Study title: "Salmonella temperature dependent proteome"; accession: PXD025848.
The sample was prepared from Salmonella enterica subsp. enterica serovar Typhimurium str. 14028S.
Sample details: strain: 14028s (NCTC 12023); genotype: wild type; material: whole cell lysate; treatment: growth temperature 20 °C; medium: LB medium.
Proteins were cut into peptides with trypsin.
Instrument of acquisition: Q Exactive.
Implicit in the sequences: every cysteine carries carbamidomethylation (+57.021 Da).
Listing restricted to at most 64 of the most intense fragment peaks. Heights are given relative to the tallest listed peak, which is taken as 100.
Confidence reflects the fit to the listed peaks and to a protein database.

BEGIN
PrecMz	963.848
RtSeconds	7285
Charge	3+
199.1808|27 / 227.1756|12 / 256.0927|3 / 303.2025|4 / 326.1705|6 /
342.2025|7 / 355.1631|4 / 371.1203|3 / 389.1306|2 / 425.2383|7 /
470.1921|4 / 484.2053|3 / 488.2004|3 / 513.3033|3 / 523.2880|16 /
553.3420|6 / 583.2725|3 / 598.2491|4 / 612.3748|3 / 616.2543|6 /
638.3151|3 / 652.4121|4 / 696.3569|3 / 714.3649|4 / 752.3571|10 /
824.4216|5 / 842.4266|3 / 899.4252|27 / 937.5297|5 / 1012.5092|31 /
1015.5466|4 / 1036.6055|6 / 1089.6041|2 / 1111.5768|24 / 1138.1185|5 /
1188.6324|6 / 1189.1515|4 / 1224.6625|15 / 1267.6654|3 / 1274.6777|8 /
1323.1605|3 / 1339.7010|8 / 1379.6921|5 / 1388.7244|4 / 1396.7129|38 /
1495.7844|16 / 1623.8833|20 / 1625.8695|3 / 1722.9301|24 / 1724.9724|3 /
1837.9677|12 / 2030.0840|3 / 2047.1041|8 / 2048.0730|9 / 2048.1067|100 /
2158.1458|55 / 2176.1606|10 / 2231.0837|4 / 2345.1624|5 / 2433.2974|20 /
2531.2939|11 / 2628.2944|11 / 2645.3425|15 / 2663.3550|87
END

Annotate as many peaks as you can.
y_3 303.2025; y_5 523.2880; y_6 638.3151; y_7 752.3571; y_8 899.4252; y_9 1012.5092; y_10 1111.5768; y_11 1224.6625; y_12 1339.7010; y_13 1396.7129; y_14 1495.7844; y_15 1623.8833; y_16 1722.9301; y_17 1837.9677; y_19 2048.1067; y_20 2176.1606; y_21++ 1138.1185; y_23 2433.2974; y_24++ 1274.6777; y_25 2663.3550; y_26++ 1388.7244; b_2 227.1756; b_3 342.2025; b_7 714.3649; b_8 842.4266; y_13-NH3 1379.6921; y_19-H2O 2030.0840; y_19-H2O++ 1015.5466; y_20-H2O 2158.1458; y_24-NH3 2531.2939; y_25-H2O 2645.3425; b_7-H2O 696.3569; b_8-H2O 824.4216; a_2 199.1808; internal-PLD 326.1705; internal-DN[Deamidated]GT 389.1306; internal-PLDV 425.2383

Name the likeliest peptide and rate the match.
ILDN[Deamidated]GTVQPLDVKVGDIVIFNDGYGVK (confidence 98%)

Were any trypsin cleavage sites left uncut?
Yes, 1; the enzyme did not cut after K13.